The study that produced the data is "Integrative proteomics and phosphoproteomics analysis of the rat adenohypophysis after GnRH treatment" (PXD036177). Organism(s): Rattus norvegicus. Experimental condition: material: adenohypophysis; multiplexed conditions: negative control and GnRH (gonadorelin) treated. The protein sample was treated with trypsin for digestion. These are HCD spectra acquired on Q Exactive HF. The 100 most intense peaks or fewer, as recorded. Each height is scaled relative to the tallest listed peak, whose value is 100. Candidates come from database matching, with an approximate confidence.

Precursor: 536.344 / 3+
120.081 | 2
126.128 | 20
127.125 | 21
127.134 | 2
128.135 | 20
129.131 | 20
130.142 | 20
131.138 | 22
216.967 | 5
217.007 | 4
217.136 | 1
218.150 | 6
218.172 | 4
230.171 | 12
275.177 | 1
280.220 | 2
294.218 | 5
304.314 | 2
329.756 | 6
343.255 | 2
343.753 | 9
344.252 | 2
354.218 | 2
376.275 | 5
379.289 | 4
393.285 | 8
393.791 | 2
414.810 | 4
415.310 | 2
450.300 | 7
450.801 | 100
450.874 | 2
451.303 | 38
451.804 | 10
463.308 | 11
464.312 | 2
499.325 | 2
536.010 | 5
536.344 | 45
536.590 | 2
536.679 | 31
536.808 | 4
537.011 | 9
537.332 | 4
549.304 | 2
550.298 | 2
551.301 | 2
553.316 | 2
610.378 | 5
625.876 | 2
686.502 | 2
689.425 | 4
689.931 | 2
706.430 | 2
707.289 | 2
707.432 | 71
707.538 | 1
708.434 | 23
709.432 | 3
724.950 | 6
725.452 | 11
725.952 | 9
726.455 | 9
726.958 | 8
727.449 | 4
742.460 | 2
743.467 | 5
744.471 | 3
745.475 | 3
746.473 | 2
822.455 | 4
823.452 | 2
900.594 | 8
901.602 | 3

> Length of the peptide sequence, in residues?
Residue count: 8.

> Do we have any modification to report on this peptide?
Yes. Modification(s): a TMT 6/10/11-plex tag on the N-terminus, a TMT 6/10/11-plex tag on K1 and a TMT 6/10/11-plex tag on K8.

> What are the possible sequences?
(tmt)-K(tmt)VVDPFSK(tmt), 99%

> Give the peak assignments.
{"450.80": "b_4 2+", "707.43": "y_4", "536.34": "prec 3+", "451.30": "b_4 2+ M+1", "536.68": "prec 3+ M+1", "708.43": "y_4 M+1", "131.14": "tag reporter", "127.13": "tag reporter", "126.13": "tag reporter", "129.13": "tag reporter", "128.14": "tag reporter", "130.14": "tag reporter", "230.17": "intact tag", "463.31": "y_2", "451.80": "b_4 2+ M+2", "537.01": "prec 3+ M+2", "343.75": "b_2 2+", "900.59": "b_4", "393.29": "b_3 2+", "610.38": "y_3", "376.28": "y_1", "294.22": "b_1 2+", "689.43": "y_4-H2O", "822.46": "y_5", "901.60": "b_4 M+1", "709.43": "y_4 M+2", "686.50": "b_2", "499.33": "b_5 2+", "120.08": "immonium F", "464.31": "y_2 M+1", "354.22": "y_4 2+", "823.45": "y_5 M+1", "344.25": "b_2 2+ M+1", "127.13": "tag reporter"}